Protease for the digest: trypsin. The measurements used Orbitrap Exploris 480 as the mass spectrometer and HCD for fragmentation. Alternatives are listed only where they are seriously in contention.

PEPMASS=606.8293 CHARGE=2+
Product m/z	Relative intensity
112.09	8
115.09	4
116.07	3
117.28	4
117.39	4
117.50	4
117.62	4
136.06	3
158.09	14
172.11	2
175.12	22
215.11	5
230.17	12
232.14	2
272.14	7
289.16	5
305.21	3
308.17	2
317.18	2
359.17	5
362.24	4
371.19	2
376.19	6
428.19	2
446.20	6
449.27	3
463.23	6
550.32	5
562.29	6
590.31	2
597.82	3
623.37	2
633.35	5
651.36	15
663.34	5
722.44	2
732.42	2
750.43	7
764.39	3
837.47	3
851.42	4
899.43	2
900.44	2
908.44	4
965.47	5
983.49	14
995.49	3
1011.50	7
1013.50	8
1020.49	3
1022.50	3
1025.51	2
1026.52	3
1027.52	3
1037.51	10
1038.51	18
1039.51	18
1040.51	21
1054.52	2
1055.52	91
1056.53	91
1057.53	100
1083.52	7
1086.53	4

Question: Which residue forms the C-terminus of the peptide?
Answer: Arginine (R)

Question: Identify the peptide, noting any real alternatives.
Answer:
1. (tmtpro)-GSTTVSSGGR (0.99)

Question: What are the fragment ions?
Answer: immonium R-NH3 at 112.09, y1-NH3 at 158.09, y1 at 175.12, y2-NH3 at 215.11, y2 at 232.14, y3-NH3 at 272.14, y3 at 289.16, cleaved tag at 305.21, y4-NH3 at 359.17, b1 at 362.24, y4 at 376.19, y5-NH3 at 446.20, b2 at 449.27, y5 at 463.23, b3 at 550.32, y6 at 562.29, parent-H2O++ at 597.82, a4 at 623.37, b4-H2O at 633.35, b4 at 651.36, y7 at 663.34, a5 at 722.44, b5-H2O at 732.42, b5 at 750.43, y8 at 764.39, b6 at 837.47, y9 at 851.42

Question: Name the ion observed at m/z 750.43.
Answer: The annotation at m/z 750.43 is b5, which stands for the first 5 residues (GSTTV), charge 1+.

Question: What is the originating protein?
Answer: Tripartite motif-containing protein 54 (TRIM54, Q9BYV2), residues 66 to 75.